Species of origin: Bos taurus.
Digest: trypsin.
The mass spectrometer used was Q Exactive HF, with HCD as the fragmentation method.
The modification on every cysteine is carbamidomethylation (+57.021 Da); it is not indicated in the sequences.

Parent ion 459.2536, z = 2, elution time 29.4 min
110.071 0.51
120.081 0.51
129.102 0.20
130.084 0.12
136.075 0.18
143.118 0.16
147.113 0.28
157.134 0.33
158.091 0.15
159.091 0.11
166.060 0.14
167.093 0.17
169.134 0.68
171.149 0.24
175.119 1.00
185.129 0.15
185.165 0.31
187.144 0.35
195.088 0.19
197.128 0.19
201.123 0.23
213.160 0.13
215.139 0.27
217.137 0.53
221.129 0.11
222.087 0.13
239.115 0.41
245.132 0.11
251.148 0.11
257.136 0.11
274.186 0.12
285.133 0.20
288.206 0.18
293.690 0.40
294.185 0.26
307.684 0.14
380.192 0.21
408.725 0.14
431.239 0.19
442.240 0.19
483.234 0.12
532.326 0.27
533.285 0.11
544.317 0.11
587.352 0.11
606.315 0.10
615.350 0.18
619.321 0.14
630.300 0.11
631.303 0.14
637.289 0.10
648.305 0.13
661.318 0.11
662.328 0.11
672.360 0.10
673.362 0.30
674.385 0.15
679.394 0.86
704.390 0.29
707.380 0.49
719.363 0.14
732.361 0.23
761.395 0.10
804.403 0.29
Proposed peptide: THFLLMR - near certain
Modifications: none | Formula: C42H68N12O9S | Theoretical neutral mass: 916.4953 Da | Precursor error: -2.9 ppm | Explained intensity: 26% | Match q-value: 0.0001 | Species: Bos taurus
Annotation: 175.12 is y_1, 679.39 is y_5, 120.08 is immonium F, 110.07 is immonium H, 239.12 is b_2, 532.33 is y_4, 158.09 is y_1-17, 408.73 is y_6^2